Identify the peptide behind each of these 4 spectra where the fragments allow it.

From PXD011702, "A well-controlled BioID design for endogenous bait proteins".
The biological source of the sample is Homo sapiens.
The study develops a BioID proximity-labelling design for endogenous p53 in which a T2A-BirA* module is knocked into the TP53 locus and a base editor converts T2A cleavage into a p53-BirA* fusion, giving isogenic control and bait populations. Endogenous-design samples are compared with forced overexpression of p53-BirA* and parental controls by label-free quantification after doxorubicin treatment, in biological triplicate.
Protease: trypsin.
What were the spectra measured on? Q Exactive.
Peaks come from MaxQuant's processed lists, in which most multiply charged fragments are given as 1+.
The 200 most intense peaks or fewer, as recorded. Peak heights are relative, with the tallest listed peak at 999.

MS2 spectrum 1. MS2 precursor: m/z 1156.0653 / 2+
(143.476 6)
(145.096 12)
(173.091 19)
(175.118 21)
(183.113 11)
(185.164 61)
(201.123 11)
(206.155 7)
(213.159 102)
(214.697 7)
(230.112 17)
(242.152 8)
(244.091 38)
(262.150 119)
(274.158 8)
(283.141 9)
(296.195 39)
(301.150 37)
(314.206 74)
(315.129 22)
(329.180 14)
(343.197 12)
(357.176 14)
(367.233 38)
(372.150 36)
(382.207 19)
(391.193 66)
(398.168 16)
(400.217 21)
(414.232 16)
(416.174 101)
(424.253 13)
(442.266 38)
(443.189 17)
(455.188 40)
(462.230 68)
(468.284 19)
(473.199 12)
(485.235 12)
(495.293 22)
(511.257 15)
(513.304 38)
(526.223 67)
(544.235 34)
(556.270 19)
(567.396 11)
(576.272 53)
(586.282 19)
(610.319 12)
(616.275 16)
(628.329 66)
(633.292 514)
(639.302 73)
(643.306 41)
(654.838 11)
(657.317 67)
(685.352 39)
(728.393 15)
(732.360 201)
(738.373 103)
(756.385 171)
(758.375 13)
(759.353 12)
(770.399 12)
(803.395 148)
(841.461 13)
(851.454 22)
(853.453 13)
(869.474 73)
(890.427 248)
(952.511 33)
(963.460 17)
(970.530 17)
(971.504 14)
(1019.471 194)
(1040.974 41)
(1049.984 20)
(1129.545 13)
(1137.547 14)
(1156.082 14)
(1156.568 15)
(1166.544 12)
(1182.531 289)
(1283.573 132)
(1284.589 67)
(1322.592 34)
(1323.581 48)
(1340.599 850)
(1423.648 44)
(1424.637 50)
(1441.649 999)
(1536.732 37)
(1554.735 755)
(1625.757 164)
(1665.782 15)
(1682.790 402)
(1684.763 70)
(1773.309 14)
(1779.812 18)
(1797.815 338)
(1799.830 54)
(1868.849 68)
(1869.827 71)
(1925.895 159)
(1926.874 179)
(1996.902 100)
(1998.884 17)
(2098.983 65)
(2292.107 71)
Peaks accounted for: nothing assigned
Candidates, best first: none found

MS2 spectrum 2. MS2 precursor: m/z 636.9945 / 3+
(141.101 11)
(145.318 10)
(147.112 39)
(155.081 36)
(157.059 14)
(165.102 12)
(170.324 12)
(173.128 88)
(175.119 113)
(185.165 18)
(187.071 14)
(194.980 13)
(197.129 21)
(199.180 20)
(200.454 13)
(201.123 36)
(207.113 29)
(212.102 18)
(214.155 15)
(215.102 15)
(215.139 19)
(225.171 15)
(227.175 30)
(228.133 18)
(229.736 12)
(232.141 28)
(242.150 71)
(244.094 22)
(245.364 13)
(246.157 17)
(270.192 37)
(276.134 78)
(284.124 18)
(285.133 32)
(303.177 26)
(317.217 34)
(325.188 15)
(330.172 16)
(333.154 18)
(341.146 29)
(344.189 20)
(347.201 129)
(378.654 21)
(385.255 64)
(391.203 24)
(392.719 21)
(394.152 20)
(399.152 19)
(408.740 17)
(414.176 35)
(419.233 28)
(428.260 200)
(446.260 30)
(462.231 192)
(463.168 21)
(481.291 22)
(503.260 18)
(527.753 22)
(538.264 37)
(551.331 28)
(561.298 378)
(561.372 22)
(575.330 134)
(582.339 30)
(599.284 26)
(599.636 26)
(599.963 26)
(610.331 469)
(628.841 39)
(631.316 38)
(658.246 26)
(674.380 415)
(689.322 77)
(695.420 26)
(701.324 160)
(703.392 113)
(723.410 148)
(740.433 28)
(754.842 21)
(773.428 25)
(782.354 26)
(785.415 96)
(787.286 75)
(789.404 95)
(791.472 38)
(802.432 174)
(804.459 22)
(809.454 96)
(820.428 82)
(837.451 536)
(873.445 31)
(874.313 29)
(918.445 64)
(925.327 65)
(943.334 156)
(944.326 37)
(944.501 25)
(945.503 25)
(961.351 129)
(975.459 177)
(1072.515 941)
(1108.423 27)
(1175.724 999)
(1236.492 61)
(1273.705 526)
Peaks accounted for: nothing assigned
Candidates, best first: unknown

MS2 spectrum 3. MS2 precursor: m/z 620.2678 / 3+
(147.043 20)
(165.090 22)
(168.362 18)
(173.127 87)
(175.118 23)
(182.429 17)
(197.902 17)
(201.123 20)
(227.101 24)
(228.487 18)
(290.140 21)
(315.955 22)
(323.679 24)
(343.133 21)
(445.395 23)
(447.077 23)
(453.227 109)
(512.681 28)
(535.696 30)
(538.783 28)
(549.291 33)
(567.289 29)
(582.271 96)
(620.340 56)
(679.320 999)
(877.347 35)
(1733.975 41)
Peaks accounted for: nothing assigned
Candidates, best first: not identified

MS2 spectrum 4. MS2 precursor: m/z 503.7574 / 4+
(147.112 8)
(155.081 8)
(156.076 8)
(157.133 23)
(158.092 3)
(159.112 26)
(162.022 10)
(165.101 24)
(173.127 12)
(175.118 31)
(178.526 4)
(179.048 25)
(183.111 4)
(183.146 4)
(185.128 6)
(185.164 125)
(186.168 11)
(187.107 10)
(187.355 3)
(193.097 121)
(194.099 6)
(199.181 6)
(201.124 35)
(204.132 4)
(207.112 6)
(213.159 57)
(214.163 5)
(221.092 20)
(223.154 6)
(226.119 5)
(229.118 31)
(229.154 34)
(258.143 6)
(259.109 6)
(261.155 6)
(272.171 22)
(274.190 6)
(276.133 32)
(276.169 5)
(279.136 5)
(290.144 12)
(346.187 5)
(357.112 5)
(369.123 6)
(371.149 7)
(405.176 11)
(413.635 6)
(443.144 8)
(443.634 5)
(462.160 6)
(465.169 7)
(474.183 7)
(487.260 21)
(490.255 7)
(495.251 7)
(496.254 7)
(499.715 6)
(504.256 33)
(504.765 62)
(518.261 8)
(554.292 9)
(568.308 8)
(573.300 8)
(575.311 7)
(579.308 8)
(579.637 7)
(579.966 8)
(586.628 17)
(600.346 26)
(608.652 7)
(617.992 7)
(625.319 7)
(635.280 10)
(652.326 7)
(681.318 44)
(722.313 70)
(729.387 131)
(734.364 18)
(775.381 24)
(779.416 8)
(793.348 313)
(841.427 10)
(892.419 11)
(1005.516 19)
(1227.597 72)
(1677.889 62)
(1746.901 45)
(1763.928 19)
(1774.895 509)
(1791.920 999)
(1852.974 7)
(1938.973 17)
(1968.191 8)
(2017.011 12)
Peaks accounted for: nothing assigned
Candidates, best first: unidentified